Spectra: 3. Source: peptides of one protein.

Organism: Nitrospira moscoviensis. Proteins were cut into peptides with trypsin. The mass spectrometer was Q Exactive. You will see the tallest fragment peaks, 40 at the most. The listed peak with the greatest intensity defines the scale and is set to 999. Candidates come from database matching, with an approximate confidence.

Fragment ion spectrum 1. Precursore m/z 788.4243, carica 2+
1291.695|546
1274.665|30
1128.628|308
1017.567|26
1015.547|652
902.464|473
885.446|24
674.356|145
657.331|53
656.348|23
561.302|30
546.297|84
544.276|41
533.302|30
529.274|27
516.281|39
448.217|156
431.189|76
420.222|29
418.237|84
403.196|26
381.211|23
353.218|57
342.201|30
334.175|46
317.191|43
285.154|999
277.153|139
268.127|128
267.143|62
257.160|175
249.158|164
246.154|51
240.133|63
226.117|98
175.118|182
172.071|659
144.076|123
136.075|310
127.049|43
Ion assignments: 175.118 -> y1; 246.154 -> y2; 317.191 -> y3; 418.237 -> y4; 546.297 -> y5; 674.356 -> y6; 902.464 -> y8; 1015.547 -> y9; 1128.628 -> y10; 1291.695 -> y11; 172.071 -> b2; 285.154 -> b3; 448.217 -> b4; 561.302 -> b5; 529.274 -> y5-NH3; 656.348 -> y6-H2O; 657.331 -> y6-NH3; 885.446 -> y8-NH3; 1274.665 -> y11-NH3; 267.143 -> b3-H2O; 268.127 -> b3-NH3; 431.189 -> b4-NH3; 544.276 -> b5-NH3; 144.076 -> a2; 257.160 -> a3; 420.222 -> a4; 533.302 -> a5; 249.158 -> internal IY-CO; 277.153 -> internal IY; 334.175 -> internal GIY; 342.201 -> internal IID; 136.075 -> immonium Y
Possible sequences:
* NGIYIIDLQQTAAR, high

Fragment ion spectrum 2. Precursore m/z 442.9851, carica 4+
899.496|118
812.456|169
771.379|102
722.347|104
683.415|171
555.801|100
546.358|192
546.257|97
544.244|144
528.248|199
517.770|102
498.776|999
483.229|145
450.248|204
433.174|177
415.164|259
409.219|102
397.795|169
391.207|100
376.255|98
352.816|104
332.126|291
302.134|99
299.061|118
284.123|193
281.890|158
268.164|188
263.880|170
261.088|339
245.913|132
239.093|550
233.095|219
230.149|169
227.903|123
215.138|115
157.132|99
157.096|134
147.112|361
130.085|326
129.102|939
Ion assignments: 147.112 -> y1; 376.255 -> y3; 546.358 -> y5; 683.415 -> y6; 812.456 -> y7; 899.496 -> y8; 450.248 -> y8²⁺; 498.776 -> y9²⁺; 555.801 -> y10²⁺; 261.088 -> b2; 332.126 -> b3; 433.174 -> b4; 546.257 -> b5; 129.102 -> y1-H2O; 130.085 -> y1-NH3; 415.164 -> b4-H2O; 528.248 -> b5-H2O; 233.095 -> a2; 215.138 -> internal TL; 230.149 -> internal TK; 284.123 -> internal EAT-H2O; 302.134 -> internal EAT; 409.219 -> internal HGLT
Possible sequences:
* MEATLLNPSEHGLTKK, high

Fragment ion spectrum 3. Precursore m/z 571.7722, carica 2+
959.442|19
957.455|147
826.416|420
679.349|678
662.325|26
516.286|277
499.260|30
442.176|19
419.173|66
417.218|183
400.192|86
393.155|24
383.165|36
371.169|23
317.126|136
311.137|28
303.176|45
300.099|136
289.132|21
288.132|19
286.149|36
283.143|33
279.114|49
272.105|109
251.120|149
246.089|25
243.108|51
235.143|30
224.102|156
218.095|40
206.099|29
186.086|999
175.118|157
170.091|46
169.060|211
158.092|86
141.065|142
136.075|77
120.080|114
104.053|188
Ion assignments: 175.118 -> y1; 303.176 -> y2; 417.218 -> y3; 516.286 -> y4; 679.349 -> y5; 826.416 -> y6; 957.455 -> y7; 186.086 -> b2; 317.126 -> b3; 286.149 -> y2-NH3; 400.192 -> y3-NH3; 499.260 -> y4-NH3; 662.325 -> y5-NH3; 169.060 -> b2-NH3; 300.099 -> b3-NH3; 158.092 -> a2; 289.132 -> a3; 218.095 -> internal NM-CO; 243.108 -> internal NQ; 246.089 -> internal NM; 251.120 -> internal MF-CO; 279.114 -> internal MF; 283.143 -> internal FY-CO; 311.137 -> internal FY; 393.155 -> internal NMF; 442.176 -> internal MFY; 104.053 -> immonium M; 120.080 -> immonium F; 136.075 -> immonium Y
Possible sequences:
* ANMFYVNQR, high

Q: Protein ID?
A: Small ribosomal subunit protein uS2 (rpsB, A0A0K2GB56).

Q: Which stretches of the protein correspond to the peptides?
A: NGIYIIDLQQTAAR (36-49), ANMFYVNQR (87-95), MEATLLNPSEHGLTKK (117-132).

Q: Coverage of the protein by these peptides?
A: Coverage = 39/257 residues = 15%.